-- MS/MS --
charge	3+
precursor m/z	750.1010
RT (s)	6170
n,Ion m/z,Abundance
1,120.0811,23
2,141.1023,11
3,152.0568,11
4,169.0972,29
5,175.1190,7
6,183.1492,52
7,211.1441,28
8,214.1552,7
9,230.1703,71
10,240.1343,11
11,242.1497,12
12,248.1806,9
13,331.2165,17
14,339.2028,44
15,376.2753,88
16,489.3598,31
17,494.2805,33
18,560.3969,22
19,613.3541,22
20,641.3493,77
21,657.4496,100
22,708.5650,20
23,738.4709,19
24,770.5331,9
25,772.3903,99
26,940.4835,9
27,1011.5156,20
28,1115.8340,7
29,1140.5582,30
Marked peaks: y1 (376.2753) | y2 (489.3598) | y3 (560.3969) | y4 (657.4496) | y5 (770.5331) | b1 (331.2165) | b2 (494.2805) | b3 (641.3493) | b4 (772.3903) | b6 (940.4835) | b7 (1011.5156) | b8 (1140.5582) | a3 (613.3541) | int. PA-CO (141.1023) | int. PA (169.0972) | int. PL-CO (183.1492) | int. PL (211.1441) | int. LQ-CO (214.1552) | int. PAA (240.1343) | int. LQ (242.1497) | int. PLQ (339.2028) | imm. F (120.0811) | whole tag (230.1703)
Peptide call: [+229.1629]-TYFMPAAEPLQLPAIK[+229.1629] (99%)
Modifications: a TMT 6/10/11-plex tag on the N-terminus and a TMT 6/10/11-plex tag on K16; Chemical formula: C101[13C]8H172N20[15N]2O26S; Precursor mass error: +3.1 ppm; Bond coverage: 12 of 15; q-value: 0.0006; Protein's organism: Mus musculus; Peptide ends: one end was not made by the enzyme

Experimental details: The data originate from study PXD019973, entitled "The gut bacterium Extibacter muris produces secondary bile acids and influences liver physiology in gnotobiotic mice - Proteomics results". Organism of origin: Mus musculus. Proteins were proteolysed with trypsin. Instrument of acquisition: Q Exactive HF.